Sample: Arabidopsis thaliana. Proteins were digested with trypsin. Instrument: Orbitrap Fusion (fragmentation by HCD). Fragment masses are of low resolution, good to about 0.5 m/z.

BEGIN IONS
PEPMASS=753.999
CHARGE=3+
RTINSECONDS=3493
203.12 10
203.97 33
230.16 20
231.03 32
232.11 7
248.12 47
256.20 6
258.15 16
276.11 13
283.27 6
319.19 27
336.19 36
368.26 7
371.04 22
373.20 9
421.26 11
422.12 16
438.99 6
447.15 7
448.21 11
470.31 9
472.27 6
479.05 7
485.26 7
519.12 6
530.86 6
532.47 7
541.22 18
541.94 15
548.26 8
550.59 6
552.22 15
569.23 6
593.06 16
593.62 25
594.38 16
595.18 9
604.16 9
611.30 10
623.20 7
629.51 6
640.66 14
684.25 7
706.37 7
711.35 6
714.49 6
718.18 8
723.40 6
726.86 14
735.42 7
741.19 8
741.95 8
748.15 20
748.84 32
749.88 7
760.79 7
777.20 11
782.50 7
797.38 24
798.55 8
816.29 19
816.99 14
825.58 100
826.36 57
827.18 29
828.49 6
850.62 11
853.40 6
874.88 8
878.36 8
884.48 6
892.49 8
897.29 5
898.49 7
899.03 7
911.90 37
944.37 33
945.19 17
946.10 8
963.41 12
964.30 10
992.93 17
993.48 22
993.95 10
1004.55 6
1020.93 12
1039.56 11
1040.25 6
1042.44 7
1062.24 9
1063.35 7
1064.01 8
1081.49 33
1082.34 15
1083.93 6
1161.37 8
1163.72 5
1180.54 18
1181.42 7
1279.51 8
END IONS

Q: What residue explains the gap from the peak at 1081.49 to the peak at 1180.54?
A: The separation is 99.05, consistent with valine (V) at residue mass 99.07.

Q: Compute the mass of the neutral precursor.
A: Result 2258.975 Da; calc: (m/z − 1.00728) × 3.

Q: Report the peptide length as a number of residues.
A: It contains 20 residues.

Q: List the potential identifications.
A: QFYGDPTGDVVHFGEYEDGK (confident, 99%)

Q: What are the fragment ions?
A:
203.97: y2
319.19: y3
448.21: y4
797.38: y7
944.37: y8
1081.49: y9
1180.54: y10
1279.51: y11
640.66: y11^2
777.20: y14^2
992.93: y18^2
276.11: b2
760.79: b14^2
258.15: b2-H2O
963.41: b9-H2O
248.12: a2
421.26: b3-H2O or y11-H2O^3
541.22: y9^2 or b10^2
611.30: y5 or b5
825.58: y15^2 or b15^2
748.15: p-H2O^3
798.55: y7 M+1
945.19: y8 M+1
1082.34: y9 M+1
1181.42: y10 M+1

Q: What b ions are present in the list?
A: b2 and b14.